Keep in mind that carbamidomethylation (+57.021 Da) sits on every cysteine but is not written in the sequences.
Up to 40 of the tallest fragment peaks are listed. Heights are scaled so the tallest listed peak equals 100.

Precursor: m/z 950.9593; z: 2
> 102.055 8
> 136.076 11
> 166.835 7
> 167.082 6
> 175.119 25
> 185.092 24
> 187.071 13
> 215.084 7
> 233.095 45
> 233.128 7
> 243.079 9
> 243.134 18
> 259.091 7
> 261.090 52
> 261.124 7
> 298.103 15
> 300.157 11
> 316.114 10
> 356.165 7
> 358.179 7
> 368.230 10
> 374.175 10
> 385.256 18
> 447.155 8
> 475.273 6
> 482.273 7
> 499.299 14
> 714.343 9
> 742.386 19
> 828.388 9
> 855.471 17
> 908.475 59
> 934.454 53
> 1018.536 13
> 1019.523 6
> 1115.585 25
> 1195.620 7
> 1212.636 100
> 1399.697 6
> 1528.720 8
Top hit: EMIEGEPPYLNENPLR
Reliability: confident, 99%
Other candidates: nothing close
PTMs: none
Organism: Homo sapiens
Interpreted peaks: 102.055 (a(1)) | 136.076 (Imm-Y) | 175.119 (y(1)) | 187.071 (internal-EG) | 233.095 (a(2)) | 233.128 (internal-PY-28) | 243.079 (b(2)-18) | 243.134 (internal-IE) | 261.090 (b(2)) | 261.124 (internal-PY) | 298.103 (internal-EGE-18) | 300.157 (internal-IEG) | 316.114 (internal-EGE) | 356.165 (b(3)-18) | 358.179 (internal-PPY) | 368.230 (y(3)-17) | 374.175 (b(3)) | 385.256 (y(3)) | 482.273 (y(4)-17) | 499.299 (y(4)) | 714.343 (internal-PPYLNE) | 742.386 (y(6)) | 855.471 (y(7)) | 1018.536 (y(8)) | 1115.585 (y(9)) | 1195.620 (y(10)-17) | 1212.636 (y(10))

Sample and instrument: The sample was sourced from Homo sapiens. Precursors were fragmented using HCD.